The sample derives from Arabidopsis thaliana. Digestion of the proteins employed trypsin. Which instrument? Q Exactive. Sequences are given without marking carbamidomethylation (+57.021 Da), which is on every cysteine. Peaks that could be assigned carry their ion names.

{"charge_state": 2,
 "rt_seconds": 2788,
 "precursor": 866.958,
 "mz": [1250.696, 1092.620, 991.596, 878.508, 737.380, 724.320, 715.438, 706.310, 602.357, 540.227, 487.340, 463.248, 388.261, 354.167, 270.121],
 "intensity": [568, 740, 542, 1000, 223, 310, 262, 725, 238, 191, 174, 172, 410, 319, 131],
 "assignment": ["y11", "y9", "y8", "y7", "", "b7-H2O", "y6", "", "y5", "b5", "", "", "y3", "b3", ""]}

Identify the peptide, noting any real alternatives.
[Gln->pyro-Glu]-QELEGTTIYLDVLQK
Match probability: 0.99

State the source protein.
Brefeldin A-inhibited guanine nucleotide-exchange protein 5 (BIG5, F4IXW2), residues 1609 to 1623; the same sequence is also encoded elsewhere (other genes: 4).

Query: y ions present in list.
y3, y5, y6, y7, y8, y9 and y11.

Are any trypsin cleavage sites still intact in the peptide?
None.

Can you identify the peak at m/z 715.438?
Ion y6 is the peak at m/z 715.438: the last 6 residues (LDVLQK), charge 1+.